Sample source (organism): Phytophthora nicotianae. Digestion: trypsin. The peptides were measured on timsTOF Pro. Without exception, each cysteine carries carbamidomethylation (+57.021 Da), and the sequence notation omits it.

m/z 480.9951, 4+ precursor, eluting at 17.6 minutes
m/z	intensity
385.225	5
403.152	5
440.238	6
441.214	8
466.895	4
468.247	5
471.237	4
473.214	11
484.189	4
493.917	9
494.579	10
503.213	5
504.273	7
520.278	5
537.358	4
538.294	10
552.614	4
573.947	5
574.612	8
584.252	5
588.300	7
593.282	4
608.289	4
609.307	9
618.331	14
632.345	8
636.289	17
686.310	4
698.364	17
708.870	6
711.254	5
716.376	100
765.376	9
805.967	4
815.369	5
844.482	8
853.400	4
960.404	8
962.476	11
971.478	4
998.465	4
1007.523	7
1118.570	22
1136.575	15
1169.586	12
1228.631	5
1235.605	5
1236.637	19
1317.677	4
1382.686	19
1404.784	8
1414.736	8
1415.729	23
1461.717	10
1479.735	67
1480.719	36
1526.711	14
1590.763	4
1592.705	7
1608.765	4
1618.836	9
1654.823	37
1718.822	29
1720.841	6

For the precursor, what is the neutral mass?
Take the m/z, subtract 1.00728, multiply what remains by 4, and you get 1919.951 Da.

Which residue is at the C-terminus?
K = lysine.

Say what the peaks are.
385.225 [y3]; 716.376 [y6]; 844.482 [y7]; 1007.523 [y8]; 504.273 [y8++]; 1136.575 [y9]; 618.331 [y10++]; 1382.686 [y11]; 1479.735 [y12]; 493.917 [y12+++]; 1608.765 [y13]; 686.310 [b6]; 698.364 [y6-H2O]; 1118.570 [y9-H2O]; 1415.729 [y12-CH4SO]; 1461.717 [y12-H2O]; 1590.763 [y13-H2O]; 1718.822 [y14-H2O]; 468.247 [internal LQEP]; 473.214 [internal SFHT]; 520.278 [internal VEYK]

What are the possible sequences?
ALQEPM[+15.9949]VEYKPSFHTK (0.99)